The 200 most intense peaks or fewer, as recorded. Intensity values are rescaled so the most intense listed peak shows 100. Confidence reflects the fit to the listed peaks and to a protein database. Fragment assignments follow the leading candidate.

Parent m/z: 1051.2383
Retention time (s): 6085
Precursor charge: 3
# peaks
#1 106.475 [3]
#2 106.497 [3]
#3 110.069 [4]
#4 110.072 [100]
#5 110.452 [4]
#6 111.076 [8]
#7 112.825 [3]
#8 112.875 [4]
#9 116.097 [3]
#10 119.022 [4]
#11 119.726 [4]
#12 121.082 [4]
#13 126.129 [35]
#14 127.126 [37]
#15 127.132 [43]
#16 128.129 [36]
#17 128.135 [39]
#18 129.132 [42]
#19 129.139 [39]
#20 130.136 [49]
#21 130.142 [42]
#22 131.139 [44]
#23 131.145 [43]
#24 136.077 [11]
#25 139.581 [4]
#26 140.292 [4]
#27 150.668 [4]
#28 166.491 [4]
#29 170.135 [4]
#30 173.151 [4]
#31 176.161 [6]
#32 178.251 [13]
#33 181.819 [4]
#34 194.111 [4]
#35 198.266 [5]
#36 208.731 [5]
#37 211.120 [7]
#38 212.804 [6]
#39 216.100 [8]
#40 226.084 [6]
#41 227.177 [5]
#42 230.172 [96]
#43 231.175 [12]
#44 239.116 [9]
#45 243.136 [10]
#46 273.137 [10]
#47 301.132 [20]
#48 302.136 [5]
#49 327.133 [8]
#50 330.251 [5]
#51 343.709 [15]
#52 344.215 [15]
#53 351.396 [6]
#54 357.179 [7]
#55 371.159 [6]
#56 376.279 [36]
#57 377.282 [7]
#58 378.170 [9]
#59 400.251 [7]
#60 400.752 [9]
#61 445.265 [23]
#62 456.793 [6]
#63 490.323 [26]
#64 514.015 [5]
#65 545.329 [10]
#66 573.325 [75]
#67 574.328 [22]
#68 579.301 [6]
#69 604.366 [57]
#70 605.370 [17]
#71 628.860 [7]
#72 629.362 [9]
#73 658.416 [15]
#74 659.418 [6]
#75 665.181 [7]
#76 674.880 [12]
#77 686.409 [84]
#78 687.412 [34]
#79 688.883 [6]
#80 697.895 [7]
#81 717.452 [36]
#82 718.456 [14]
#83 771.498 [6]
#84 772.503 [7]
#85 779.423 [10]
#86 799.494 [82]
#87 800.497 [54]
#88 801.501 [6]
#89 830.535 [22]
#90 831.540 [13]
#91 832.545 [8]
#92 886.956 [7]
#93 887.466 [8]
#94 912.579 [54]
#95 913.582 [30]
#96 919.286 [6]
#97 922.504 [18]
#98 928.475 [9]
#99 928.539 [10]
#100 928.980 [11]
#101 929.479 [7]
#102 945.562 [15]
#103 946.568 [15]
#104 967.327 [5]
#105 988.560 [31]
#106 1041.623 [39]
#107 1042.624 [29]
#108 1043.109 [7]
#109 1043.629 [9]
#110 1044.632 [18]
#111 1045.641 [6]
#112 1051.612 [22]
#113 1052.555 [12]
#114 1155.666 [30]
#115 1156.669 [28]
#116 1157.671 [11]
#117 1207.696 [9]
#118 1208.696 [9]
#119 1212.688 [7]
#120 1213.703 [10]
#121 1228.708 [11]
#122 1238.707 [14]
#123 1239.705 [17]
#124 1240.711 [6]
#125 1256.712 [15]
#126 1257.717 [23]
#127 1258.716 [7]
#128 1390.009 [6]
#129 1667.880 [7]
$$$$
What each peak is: 110.072: immonium H, 111.076: immonium H M+1, 126.129: reporter, 127.126: reporter, 127.132: reporter, 128.129: reporter, 128.135: reporter, 129.132: reporter, 129.139: reporter, 130.136: reporter, 130.142: reporter, 131.139: reporter, 131.145: reporter, 136.077: immonium Y, 211.120: internal TH-28, 216.100: internal NT, 227.177: internal IL, 230.172: intact tag, 231.175: intact tag M+1, 239.116: internal TH, 243.136: internal LE, 273.137: internal HY-28, 301.132: internal HY, 302.136: internal HY M+1, 344.215: b1, 357.179: internal LEN, 376.279: y1, 377.282: y1 M+1, 378.170: internal YVD, 445.265: b2, 490.323: y2, 545.329: a3, 573.325: b3, 574.328: b3 M+1, 604.366: y3, 605.370: y3 M+1, 658.416: a4, 659.418: a4 M+1, 686.409: b4, 687.412: b4 M+1, 688.883: b10-17^2, 717.452: y4, 718.456: y4 M+1, 771.498: a5, 799.494: b5, 800.497: b5 M+1, 801.501: b5 M+2, 830.535: y5, 831.540: y5 M+1, 832.545: y5 M+2, 886.956: b13^2, 912.579: b6, 913.582: b6 M+1, 928.475: b14-18^2, 928.539: y6-17, 928.980: b14-18^2 M+1, 929.479: b14-18^2 M+2, 945.562: y6, 946.568: y6 M+1, 1041.623: b7, 1042.624: b7 M+1, 1043.629: b7 M+2, 1044.632: y7, 1045.641: y7 M+1, 1155.666: b8, 1156.669: b8 M+1, 1157.671: b8 M+2, 1207.696: y8, 1208.696: y8 M+1, 1238.707: b9-18, 1239.705: b9-18 M+1, 1240.711: b9-18 M+2, 1256.712: b9, 1257.717: b9 M+1, 1258.716: b9 M+2
Peptide candidates:
1. [TMT6plex]-NTQILLENTHYTDTAYVDIINNK[TMT6plex] | 99%
Mods: a TMT 6/10/11-plex tag on the N-terminus and a TMT 6/10/11-plex tag on K23
Theoretical neutral mass: 3150.6603 Da
Intensity explained: 83%
Cleavages seen: 18 of 22
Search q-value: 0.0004
Protein: Uncharacterized protein (Dhaf_2093, B8FRZ1)
Measured neutral mass: 3150.693 Da
Order taken from the database: H10-D13, T14-A15

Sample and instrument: The origin of the sample is Desulfitobacterium hafniense DCB-2. The sample: strain: DCB-2; material: cells; extract: OFF-Gel peptide fraction; fraction: 02. Protease used: trypsin. Spectra from Orbitrap Fusion Lumos, fragmentation method HCD.